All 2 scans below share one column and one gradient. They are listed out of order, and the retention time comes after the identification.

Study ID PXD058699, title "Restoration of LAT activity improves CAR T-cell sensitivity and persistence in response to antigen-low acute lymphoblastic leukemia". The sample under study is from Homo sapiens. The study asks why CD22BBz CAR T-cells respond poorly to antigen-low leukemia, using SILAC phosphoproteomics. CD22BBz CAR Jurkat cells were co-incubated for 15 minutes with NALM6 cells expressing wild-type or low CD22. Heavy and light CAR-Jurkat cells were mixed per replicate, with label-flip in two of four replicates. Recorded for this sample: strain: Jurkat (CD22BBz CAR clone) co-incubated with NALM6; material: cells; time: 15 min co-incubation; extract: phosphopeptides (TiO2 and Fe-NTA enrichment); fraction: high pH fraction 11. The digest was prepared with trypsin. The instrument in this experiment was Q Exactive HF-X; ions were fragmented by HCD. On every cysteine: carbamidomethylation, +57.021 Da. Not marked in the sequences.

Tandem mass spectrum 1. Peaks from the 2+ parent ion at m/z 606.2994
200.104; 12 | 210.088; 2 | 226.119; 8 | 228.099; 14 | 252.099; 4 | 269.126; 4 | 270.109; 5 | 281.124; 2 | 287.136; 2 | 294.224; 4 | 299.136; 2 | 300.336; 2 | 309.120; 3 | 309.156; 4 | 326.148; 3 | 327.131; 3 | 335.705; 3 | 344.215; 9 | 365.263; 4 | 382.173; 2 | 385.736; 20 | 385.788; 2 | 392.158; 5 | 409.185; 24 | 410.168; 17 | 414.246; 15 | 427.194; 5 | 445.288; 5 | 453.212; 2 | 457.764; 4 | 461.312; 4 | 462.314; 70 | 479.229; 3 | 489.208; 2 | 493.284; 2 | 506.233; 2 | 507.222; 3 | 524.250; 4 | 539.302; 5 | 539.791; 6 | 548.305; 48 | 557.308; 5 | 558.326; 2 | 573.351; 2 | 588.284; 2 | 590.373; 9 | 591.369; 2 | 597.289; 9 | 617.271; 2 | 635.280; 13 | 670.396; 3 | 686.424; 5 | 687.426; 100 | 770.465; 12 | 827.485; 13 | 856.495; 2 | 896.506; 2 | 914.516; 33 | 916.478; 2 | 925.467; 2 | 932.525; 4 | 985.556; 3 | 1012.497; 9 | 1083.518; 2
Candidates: {"QASGT(+79.97)PQPALR(+6.02)": 0.99}
Marked peaks: 200.104 b2, 226.119 int(PQ), 269.126 b3-H2O, 270.109 b3-NH3, 287.136 b3, 294.224 y2, 326.148 b4-H2O, 327.131 b4-NH3, 335.705 y6-NH3²⁺, 344.215 y6²⁺, 365.263 y3, 385.736 y7-H3PO4²⁺, 414.246 y8-H3PO4²⁺, 427.194 b5-H3PO4, 445.288 y4-NH3, 457.764 y9-H3PO4²⁺, 462.314 y4, 493.284 y10-H3PO4²⁺, 524.250 b6-H3PO4, 557.308 parent-H3PO4²⁺, 573.351 y5-NH3, 590.373 y5, 597.289 parent-H2O²⁺, 670.396 y6-NH3, 687.426 y6, 770.465 y7-H3PO4, 827.485 y8-H3PO4, 914.516 y9-H3PO4, 925.467 y8, 985.556 y10-H3PO4, 1012.497 y9
Elution time: 33.2 minutes

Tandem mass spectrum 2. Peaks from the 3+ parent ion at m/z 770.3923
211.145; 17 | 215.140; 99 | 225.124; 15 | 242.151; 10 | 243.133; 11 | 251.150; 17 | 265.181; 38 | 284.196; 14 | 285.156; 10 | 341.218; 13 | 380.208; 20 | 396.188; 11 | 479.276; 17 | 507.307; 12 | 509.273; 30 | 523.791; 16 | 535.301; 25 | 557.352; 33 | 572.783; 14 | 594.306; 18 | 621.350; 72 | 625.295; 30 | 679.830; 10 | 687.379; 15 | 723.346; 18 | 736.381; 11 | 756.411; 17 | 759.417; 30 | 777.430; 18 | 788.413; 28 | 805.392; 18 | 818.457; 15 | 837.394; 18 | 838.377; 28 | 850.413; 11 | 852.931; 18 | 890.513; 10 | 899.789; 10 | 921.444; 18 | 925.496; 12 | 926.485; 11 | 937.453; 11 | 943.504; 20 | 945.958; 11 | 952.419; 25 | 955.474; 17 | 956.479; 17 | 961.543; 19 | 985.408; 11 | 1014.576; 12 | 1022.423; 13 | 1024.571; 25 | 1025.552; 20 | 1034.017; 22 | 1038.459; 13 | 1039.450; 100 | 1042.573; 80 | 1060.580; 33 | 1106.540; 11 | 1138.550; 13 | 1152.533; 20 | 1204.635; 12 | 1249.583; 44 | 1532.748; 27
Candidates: {"EIGNLLHPSVPISNDEDVDNK(+4.03)": 0.99}
Marked peaks: 211.145 int(PI), 215.140 a2, 225.124 b2-H2O, 243.133 b2, 251.150 int(LH), 265.181 y2, 285.156 int(IGN), 341.218 int(NLL), 380.208 y3, 396.188 b4-H2O, 479.276 y4, 509.273 b5-H2O, 594.306 y5, 625.295 y11²⁺, 723.346 y6, 759.417 b7-H2O, 777.430 b7, 838.377 y7, 943.504 b9-H2O, 952.419 y8, 956.479 b18-H2O²⁺, 1022.423 y9-NH3, 1034.017 y19²⁺, 1039.450 y9, 1042.573 b10-H2O, 1060.580 b10, 1152.533 y10, 1249.583 y11, 1532.748 y14
Elution time: 81.4 minutes